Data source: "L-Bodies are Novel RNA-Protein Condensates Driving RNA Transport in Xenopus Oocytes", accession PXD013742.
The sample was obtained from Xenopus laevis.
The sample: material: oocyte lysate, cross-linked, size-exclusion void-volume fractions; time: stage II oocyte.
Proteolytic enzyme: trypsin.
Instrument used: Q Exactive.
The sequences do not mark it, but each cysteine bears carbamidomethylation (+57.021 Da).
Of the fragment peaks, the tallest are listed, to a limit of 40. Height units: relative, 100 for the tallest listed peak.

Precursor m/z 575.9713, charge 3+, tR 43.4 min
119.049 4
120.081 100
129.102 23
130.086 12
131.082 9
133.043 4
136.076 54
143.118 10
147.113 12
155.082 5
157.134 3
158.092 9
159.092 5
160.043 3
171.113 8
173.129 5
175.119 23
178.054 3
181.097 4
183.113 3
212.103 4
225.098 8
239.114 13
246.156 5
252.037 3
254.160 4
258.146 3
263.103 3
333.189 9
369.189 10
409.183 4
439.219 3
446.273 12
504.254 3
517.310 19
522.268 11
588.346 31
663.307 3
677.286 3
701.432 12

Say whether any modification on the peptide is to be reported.
No modification to report.

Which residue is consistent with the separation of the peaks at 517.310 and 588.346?
gap=71.036; residue=alanine (A); residue mass=71.037

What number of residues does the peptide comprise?
It contains 16 residues.

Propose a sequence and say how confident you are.
VAFSNQQSYIAAISAR
Conf.: 0.99

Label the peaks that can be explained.
120.081 is imm F | 136.076 is imm Y | 143.118 is a2+ | 158.092 is y1-NH3+ | 171.113 is b2+ | 175.119 is y1+ | 246.156 is y2+ | 333.189 is y3+ | 446.273 is y4+ | 517.310 is y5+ | 588.346 is y6+ | 701.432 is y7+

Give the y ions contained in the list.
y1, y2, y3, y4, y5, y6 and y7.

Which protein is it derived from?
RRM domain-containing protein (XELAEV_18005140mg, A0A974I2D4), residues 707 to 722 (not unique: other genes encoding it, 10).

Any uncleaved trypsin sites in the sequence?
Count: 0.

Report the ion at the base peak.
m/z 120.081 represents imm F, namely the immonium ion of phenylalanine.